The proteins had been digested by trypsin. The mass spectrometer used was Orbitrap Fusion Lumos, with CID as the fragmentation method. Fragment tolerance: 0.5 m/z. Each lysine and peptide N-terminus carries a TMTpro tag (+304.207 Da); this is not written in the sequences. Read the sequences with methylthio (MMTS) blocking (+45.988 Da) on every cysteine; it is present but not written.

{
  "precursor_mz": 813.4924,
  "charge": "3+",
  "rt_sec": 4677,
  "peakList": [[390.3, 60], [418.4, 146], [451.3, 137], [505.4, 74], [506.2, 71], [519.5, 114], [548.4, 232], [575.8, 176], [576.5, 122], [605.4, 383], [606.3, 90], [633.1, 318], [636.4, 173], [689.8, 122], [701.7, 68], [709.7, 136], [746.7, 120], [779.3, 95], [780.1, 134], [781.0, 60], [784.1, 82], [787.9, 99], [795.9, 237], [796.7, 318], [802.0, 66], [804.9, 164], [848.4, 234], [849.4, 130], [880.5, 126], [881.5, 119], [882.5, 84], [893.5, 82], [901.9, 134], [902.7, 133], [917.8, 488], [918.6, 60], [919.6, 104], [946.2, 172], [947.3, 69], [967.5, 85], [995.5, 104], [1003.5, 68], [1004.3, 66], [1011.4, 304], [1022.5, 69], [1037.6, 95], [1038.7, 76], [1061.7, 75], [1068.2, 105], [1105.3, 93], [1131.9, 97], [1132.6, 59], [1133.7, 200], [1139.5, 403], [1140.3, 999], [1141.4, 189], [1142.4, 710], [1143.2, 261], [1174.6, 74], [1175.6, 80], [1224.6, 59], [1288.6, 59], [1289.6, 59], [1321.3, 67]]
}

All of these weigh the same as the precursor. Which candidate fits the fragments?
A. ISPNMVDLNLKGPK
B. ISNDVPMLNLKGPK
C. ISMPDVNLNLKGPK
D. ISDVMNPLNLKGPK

Answer: C, ISMPDVNLNLKGPK.

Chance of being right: 99%
Peaks accounted for:
| m/z | ion |
|---|---|
| 390.3 | a(1) |
| 418.4 | b(1) |
| 451.3 | y(1) |
| 505.4 | b(2) |
| 519.5 | y(4)²⁺ |
| 548.4 | y(2) |
| 605.4 | y(3) |
| 606.3 | y(3) M+1 |
| 633.1 | y(6)²⁺ |
| 636.4 | b(3) |
| 689.8 | y(7)²⁺ |
| 746.7 | y(8)²⁺ |
| 795.9 | y(9)²⁺ |
| 848.4 | b(5) |
| 849.4 | b(5) M+1 |
| 917.8 | b(11)²⁺ |
| 946.2 | b(12)²⁺ |
| 967.5 | y(12)²⁺ |
| 1011.4 | y(13)²⁺ |
| 1037.6 | y(4) |
| 1038.7 | y(4) M+1 |
| 1061.7 | b(7) |
| 1133.7 | y(5)-NH3 |
| 1174.6 | b(8) |
| 1288.6 | b(9) |
| 1289.6 | b(9) M+1 |